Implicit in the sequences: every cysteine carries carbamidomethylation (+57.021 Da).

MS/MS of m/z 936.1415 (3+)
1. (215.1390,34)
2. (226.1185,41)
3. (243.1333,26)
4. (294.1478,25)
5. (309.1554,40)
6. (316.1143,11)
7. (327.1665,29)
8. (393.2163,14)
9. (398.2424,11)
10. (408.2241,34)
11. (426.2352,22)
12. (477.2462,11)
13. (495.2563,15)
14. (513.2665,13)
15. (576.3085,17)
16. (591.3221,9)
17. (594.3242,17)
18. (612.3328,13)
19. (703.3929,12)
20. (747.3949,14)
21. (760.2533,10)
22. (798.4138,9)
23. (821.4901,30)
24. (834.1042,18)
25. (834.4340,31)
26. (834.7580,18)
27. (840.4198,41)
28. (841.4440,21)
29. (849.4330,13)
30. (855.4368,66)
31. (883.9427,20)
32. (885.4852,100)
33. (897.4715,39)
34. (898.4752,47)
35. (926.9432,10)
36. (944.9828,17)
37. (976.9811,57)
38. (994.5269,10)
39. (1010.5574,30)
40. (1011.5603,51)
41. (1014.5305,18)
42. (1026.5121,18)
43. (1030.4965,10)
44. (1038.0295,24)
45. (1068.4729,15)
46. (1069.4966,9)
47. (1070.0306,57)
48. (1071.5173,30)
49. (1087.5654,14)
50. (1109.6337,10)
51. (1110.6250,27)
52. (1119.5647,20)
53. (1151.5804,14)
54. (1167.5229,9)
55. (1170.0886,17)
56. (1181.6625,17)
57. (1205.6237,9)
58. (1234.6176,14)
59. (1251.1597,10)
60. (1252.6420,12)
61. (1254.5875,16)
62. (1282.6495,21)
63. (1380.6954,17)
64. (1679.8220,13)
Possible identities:
  LEPGATVSVWSADIGATHEPPANIVM(ox)K [high, 99%]
Modified residues: oxidation on M26; Molecular formula: C124H196N32O40S; Source protein: Lamin Dm0 (100122279, A0A7M7GAW3)
Peaks accounted for: 294.15 [y2] | 393.22 [y3] | 885.49 [y8] | 1014.53 [y9] | 1151.58 [y10] | 1252.64 [y11] | 1380.70 [y13] | 747.39 [y14(2+)] | 1679.82 [y16] | 840.42 [y16(2+)] | 883.94 [y17(2+)] | 976.98 [y18(2+)] | 1026.51 [y19(2+)] | 1070.03 [y20(2+)] | 1119.56 [y21(2+)] | 1170.09 [y22(2+)] | 1205.62 [y23(2+)] | 1282.65 [y25(2+)] | 855.44 [y25(3+)] | 243.13 [b2] | 821.49 [y8-CH4SO] | 1234.62 [y11-H2O] | 944.98 [y18-CH4SO(2+)] | 1038.03 [y20-CH4SO(2+)] | 1087.57 [y21-CH4SO(2+)] | 215.14 [a2] | 226.12 [int(PGA)] | 327.17 [int(PGAT)] | 398.24 [int(ANIV)] | 426.24 [int(PGATV)] | 513.27 [int(PGATVS)]

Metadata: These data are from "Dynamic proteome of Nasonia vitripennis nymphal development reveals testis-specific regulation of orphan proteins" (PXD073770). Species: Nasonia vitripennis. Protease used: trypsin. The data come from Q Exactive HF.